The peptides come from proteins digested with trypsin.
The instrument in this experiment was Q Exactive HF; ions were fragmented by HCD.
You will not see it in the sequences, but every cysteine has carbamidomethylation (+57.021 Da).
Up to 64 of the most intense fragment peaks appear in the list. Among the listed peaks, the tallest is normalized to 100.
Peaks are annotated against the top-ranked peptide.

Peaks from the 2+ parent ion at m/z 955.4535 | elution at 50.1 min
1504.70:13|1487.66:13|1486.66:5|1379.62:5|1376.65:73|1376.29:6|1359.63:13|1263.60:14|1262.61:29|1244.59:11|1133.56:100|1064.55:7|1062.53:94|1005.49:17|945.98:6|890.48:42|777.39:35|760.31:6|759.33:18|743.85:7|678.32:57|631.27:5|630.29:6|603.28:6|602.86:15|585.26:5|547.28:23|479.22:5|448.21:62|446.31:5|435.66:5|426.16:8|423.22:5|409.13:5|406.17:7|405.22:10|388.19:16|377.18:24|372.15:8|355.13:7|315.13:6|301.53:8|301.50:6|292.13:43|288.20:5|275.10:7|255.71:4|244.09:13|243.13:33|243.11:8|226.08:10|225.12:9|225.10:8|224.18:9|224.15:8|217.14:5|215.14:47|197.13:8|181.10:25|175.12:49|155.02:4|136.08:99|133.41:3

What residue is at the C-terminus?
Residue: arginine (R).

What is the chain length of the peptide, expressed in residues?
It contains 17 residues.

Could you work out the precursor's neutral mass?
The neutral mass is 1908.892 Da, from (m/z − 1.00728) × 2.

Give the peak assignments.
1133.56 (y11), 136.08 (imm Y), 1062.53 (y10), 1376.65 (y13), 448.21 (y4), 678.32 (y6), 175.12 (y1), 215.14 (a2), 292.13 (YQ internal), 890.48 (y8), 777.39 (y7), 243.13 (b2), 1262.61 (y12), 377.18 (y3), 547.28 (y5), 759.33 (b6-H2O), 388.19 (b3-H2O), 1504.70 (y14), 244.09 (NE internal), 1359.63 (y13-NH3), 1244.59 (y12-H2O), 226.08 (NE-H2O internal), 405.22 (LYQ internal), 225.12 (b2-H2O), 372.15 (QNE internal), 243.11 (QN internal), 743.85 (y14-H2O(2+)), 406.17 (YQN internal), 760.31 (b6-NH3), 315.13 (NEA internal), 630.29 (b5-H2O), 631.27 (b5-NH3)

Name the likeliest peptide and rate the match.
ELYQNEAGDLVMVASDR
Est. probability: 0.99

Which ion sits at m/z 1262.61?
That peak, m/z 1262.61, is y12: the last 12 residues (EAGDLVMVASDR), charge 1+.

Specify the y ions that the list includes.
y1, y3, y4, y5, y6, y7, y8, y10, y11, y12, y13 and y14.